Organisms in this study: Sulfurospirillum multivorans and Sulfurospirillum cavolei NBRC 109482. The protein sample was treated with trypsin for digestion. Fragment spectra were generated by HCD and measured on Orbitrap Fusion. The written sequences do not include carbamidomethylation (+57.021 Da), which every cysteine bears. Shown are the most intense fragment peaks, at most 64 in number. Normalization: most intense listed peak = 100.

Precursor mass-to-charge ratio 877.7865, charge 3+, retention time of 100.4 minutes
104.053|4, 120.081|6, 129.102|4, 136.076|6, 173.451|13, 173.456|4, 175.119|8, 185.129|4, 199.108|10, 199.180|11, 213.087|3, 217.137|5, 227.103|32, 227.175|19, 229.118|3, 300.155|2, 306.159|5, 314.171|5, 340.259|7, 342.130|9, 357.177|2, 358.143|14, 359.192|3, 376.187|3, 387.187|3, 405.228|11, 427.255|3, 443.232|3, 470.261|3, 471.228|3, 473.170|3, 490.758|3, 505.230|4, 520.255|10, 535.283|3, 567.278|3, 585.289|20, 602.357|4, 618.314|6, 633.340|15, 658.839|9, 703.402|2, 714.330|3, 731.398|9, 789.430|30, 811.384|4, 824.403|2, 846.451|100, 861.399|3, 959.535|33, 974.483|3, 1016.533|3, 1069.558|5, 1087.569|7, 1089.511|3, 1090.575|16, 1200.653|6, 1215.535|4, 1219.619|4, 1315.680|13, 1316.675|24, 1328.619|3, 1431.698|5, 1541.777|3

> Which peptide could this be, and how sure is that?
#1 IILFDEPTSALDPEMIGGVLDVMR, probability 99%

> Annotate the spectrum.
  104.053 Imm-M
  120.081 Imm-F
  175.119 y1
  185.129 AL internal
  199.108 PT internal
  199.180 a2
  213.087 DP internal
  227.103 EP internal
  227.175 b2
  229.118 LD internal
  300.155 ALD internal
  306.159 y2
  340.259 b3
  342.130 DEP internal
  357.177 PTSA internal
  358.143 PEM internal
  376.187 LFD internal
  387.187 SALD internal
  405.228 y3
  427.255 VLDV internal
  470.261 PTSAL internal
  471.228 PEMI internal
  473.170 DPEM internal
  505.230 LFDE internal
  520.255 y4
  585.289 PTSALD internal
  602.357 b5
  633.340 y5
  658.839 y12(2+)
  703.402 a6
  731.398 b6
  789.430 y7
  846.451 y8
  959.535 y9
  1016.533 b9
  1069.558 b10-H2O
  1087.569 b10
  1090.575 y10
  1200.653 b11
  1219.619 y11
  1315.680 b12
  1316.675 y12
  1431.698 y13
  1541.777 b14

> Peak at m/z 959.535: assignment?
That's y9 at m/z 959.535, in other words the last 9 residues (IGGVLDVMR), charge 1+.

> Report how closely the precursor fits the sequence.
We calculate m/z 877.7851, so the error is +1.6 ppm.